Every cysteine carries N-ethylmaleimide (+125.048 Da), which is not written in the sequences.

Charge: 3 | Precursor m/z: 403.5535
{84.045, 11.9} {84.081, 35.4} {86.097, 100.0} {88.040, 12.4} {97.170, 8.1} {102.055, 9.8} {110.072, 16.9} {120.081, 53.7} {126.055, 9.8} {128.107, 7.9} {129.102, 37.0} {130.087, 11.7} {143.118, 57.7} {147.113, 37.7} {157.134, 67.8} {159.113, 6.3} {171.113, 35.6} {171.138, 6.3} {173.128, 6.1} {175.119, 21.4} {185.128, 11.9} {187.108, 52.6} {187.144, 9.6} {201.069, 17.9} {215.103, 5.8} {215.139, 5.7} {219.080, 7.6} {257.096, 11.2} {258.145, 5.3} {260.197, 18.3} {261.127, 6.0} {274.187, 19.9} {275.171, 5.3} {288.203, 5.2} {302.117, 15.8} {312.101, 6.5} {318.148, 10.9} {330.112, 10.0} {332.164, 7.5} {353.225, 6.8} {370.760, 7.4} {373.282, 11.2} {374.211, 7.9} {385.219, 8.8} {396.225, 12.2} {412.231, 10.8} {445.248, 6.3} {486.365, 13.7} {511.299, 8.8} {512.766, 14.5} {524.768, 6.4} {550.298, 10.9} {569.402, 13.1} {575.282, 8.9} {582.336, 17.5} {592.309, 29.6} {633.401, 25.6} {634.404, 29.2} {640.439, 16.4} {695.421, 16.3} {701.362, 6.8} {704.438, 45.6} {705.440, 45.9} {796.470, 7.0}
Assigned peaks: immonium Q-NH3 at 84.045 | immonium K-NH3 at 84.081 | immonium L/I at 86.097 | immonium H at 110.072 | y1-H2O at 129.102 | y1-NH3 at 130.087 | y1 at 147.113 | a2 at 157.134 | b2 at 185.128 | y2-NH3 at 258.145 | y2 at 275.171 | y3 at 412.231 | y4 at 511.299 | y8^2 at 512.766 | y5 at 582.336 | y6 at 695.421 | y7 at 796.470
Candidates:
1. AICTLAVHQK, 0.99
Molecular formula: C53H89N15O15S | Precursor error: +0.3 ppm | Share of listed intensity explained: 35% | Source protein: Relative of woc, isoform C (row, A0A0B4KER0) | Order taken from the database: A1-I2

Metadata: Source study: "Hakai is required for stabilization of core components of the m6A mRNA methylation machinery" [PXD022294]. Sample organism: Drosophila melanogaster. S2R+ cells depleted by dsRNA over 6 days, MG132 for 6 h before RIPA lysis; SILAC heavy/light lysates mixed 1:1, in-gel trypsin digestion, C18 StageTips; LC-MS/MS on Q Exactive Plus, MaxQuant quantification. Proteolysis: trypsin. The fragmentation method was HCD, and the measurements were made on Q Exactive Plus.